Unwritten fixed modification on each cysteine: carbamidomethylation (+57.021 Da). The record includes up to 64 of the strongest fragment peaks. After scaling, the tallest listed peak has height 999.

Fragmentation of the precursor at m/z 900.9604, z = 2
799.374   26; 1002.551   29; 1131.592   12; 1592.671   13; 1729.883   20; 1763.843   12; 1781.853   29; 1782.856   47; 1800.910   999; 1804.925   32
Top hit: APLVECEPSTIENLTK
Confidence in the match: uncertain
Neutral mass: 1799.906 Da
Annotation:
1002.551,y9
1131.592,y10
1729.883,y15
799.374,b7
1800.910,prec

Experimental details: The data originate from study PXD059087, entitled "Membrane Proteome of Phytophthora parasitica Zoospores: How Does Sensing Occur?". Species of origin: Phytophthora nicotianae. Sample details: material: zoospore flagella membrane fraction; time: zoospore stage; medium: V8 liquid medium, then 2% water agar for 7 days, zoospores released in water; extract: membrane-enriched (Mem-PER), SDS-PAGE gel band in-gel tryptic digest. The proteins were cleaved with trypsin. Acquired on timsTOF Pro.